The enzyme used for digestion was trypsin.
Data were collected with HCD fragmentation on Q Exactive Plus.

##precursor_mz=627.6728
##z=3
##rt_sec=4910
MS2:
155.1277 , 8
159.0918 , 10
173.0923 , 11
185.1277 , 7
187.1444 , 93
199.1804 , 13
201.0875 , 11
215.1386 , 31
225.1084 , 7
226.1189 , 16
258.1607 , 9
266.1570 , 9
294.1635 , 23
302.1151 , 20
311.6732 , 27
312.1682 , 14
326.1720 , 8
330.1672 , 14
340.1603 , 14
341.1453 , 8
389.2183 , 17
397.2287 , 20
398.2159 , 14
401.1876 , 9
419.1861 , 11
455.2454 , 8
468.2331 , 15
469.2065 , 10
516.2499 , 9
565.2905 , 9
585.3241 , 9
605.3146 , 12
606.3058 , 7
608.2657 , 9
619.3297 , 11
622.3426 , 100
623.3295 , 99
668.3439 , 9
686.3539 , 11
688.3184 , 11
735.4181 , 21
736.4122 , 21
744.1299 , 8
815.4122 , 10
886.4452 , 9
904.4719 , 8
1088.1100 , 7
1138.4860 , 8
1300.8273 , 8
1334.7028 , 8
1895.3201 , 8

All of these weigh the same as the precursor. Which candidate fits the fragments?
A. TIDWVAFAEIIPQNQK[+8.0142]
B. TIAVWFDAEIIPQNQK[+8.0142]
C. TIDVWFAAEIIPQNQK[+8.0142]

The answer is A. Tally of matched b and y ions: 10 for A, 7 for B and 8 for C.

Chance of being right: 99%
Peak identities: 155.1277 -> y1; 159.0918 -> immonium W; 173.0923 -> int AE-CO; 187.1444 -> a2; 201.0875 -> int AE; 215.1386 -> b2; 226.1189 -> int PQ; 266.1570 -> y2-NH3; 302.1151 -> int DW; 311.6732 -> y5^2+; 330.1672 -> b3; 340.1603 -> int PQN; 389.2183 -> int VAFA; 397.2287 -> y3; 516.2499 -> b4; 605.3146 -> y5-NH3; 622.3426 -> y5; 668.3439 -> b6-H2O; 686.3539 -> b6; 735.4181 -> y6; 815.4122 -> b7-H2O; 886.4452 -> b8-H2O; 904.4719 -> b8